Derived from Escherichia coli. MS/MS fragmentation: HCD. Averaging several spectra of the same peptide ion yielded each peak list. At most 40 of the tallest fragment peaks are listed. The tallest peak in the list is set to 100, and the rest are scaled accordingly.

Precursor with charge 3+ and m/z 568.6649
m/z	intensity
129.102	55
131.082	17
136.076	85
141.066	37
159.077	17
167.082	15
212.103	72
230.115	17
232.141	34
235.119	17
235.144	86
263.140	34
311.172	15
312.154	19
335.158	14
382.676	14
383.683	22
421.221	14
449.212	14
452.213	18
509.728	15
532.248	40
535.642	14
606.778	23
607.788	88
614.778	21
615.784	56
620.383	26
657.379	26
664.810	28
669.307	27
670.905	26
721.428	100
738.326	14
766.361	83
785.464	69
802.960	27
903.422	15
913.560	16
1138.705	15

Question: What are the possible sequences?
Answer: VYTTTPKKPNSALRK, 0.99

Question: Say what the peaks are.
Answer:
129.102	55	y1-18
131.082	17	unassigned
136.076	85	Imm-Y
141.066	37	unassigned
159.077	17	unassigned
167.082	15	unassigned
212.103	72	unassigned
230.115	17	unassigned
232.141	34	unassigned
235.119	17	unassigned
235.144	86	a2
263.140	34	b2
311.172	15	unassigned
312.154	19	unassigned
335.158	14	unassigned
382.676	14	unassigned
383.683	22	unassigned
421.221	14	unassigned
449.212	14	unassigned
452.213	18	unassigned
509.728	15	unassigned
532.248	40	unassigned
535.642	14	y14(3+)
606.778	23	unassigned
607.788	88	unassigned
614.778	21	unassigned
615.784	56	unassigned
620.383	26	y11(2+)
657.379	26	unassigned
664.810	28	unassigned
669.307	27	unassigned
670.905	26	y12(2+)
721.428	100	y13(2+)
738.326	14	unassigned
766.361	83	unassigned
785.464	69	y7
802.960	27	y14(2+)
903.422	15	unassigned
913.560	16	y8
1138.705	15	y10